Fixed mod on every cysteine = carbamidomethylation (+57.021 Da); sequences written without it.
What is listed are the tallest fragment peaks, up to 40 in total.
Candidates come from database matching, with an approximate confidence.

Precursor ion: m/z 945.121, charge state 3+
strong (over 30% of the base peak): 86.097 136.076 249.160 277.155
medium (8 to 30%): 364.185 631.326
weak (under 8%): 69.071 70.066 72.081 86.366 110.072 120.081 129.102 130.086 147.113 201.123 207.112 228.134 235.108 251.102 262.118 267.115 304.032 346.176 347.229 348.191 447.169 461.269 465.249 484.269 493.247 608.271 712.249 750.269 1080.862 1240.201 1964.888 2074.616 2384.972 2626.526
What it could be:
* IYSFNEGNSLHFYPPTNDYLNSIK 90%
Calculated mass: 2832.3395 Da
Backbone bonds with an ion: 6 of 23
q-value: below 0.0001
From protein: Fructose-1,6-bisphosphatase (CNAG_00057, J9VKH0)
Protein's organism: Cryptococcus neoformans
Order not shown by the fragments: I1-Y2, F4-Y13, P14-L20, S22-I23
What each peak is:
70.066 imm. P
86.097 imm. L/I
110.072 imm. H
120.081 imm. F
129.102 y1-H2O
130.086 y1-NH3
136.076 imm. Y
147.113 y1
201.123 int. SL
207.112 int. SF-CO
228.134 int. LN
235.108 int. SF
249.160 a2
251.102 int. YS
262.118 int. FN
277.155 b2
346.176 b3-H2O
347.229 y3
364.185 b3
461.269 y4
493.247 b4-H2O
608.271 b5-NH3
631.326 y11²⁺
1964.888 b17-NH3

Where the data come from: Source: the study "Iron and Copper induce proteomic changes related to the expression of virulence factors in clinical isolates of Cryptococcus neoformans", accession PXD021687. Origin (species): Cryptococcus neoformans VNI. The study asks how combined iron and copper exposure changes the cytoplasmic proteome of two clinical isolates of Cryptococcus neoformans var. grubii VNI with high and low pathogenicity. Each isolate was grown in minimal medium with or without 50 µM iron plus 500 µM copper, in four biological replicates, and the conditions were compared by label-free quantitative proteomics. Conditions of this sample: strain: clinical isolate 2807 (VNI); material: cytoplasmic protein extract of yeast cells; medium: minimal medium. Digestion protease: trypsin. The instrument was Q Exactive HF.